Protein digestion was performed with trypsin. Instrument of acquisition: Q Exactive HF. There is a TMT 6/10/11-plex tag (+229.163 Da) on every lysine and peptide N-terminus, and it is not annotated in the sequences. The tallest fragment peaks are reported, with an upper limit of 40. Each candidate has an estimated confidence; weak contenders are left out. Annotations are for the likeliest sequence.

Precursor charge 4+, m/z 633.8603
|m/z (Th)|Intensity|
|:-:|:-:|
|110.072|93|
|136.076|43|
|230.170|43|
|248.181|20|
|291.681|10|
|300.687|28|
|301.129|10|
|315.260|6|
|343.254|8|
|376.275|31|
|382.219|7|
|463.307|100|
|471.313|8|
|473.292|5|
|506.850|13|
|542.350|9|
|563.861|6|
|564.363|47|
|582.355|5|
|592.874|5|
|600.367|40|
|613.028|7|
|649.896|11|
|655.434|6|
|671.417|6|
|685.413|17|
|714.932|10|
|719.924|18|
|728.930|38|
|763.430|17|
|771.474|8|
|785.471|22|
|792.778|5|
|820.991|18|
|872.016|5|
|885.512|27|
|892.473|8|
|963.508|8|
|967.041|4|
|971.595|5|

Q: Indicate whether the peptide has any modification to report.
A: No reportable modification.

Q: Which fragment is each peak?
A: y1 376.28 | y2 463.31 | y3 600.37 | y3^2 300.69 | y4 763.43 | y4^2 382.22 | y5 892.47 | y6 963.51 | b1 343.25 | b2 471.31 | b3 542.35 | b4 655.43 | b5^2 506.85 | b6^2 564.36 | b7^2 592.87 | b9^2 649.90 | b10^2 685.41 | b11^2 728.93 | b12^2 785.47 | b13^2 820.99 | b14^2 885.51 | b15^2 967.04 | y3-18 582.36 | y3-18^2 291.68 | b11-18^2 719.92 | a1 315.26 | internal YH 301.13 | internal KD 473.29 | imm. H 110.07 | imm. Y 136.08 | tag ion 230.17

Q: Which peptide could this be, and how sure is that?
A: LQALKDGGGASLAEYHSK (99%)